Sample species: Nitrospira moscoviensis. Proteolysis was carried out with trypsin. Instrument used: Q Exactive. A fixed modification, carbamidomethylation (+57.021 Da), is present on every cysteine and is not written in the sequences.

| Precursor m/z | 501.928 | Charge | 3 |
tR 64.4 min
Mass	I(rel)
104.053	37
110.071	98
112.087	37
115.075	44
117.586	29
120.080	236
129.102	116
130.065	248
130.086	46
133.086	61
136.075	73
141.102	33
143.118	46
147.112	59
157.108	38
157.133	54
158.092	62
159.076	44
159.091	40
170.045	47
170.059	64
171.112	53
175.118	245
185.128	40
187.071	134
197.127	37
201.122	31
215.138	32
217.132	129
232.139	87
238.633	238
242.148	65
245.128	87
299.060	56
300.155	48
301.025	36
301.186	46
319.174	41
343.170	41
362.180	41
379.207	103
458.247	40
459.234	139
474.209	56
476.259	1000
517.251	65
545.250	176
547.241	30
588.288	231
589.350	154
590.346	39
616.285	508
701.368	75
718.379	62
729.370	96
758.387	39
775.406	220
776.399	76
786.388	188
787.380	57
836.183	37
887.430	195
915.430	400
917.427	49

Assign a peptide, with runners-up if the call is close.
1) RGEMAALGEIPFGR, 99%

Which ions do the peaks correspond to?
104.053 Imm-M | 112.087 Imm-R-NH3 | 120.080 Imm-F | 143.118 int(LG-CO) | 157.108 y1-H2O | 157.133 int(AL-CO) | 158.092 y1-NH3 | 159.076 int(GE-CO) | 171.112 int(LG) | 175.118 y1 | 185.128 int(AL) | 187.071 int(GE) | 217.132 int(PF-CO) | 232.139 y2 | 238.633 y4++ | 242.148 int(ALG) | 245.128 int(PF) | 300.155 int(LGE) | 343.170 b3 | 362.180 y3-NH3 | 379.207 y3 | 458.247 y4-H2O | 459.234 y4-NH3 | 474.209 b4 | 476.259 y4 | 517.251 a5 | 545.250 b5 | 588.288 a6 | 616.285 b6 | 718.379 y6 | 729.370 b7 | 758.387 y7-NH3 | 775.406 y7 | 786.388 b8 | 887.430 a9 | 915.430 b9

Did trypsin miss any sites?
The enzyme failed to cut after R1, giving a count of 1.

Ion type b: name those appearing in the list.
b3, b4, b5, b6, b7, b8 and b9.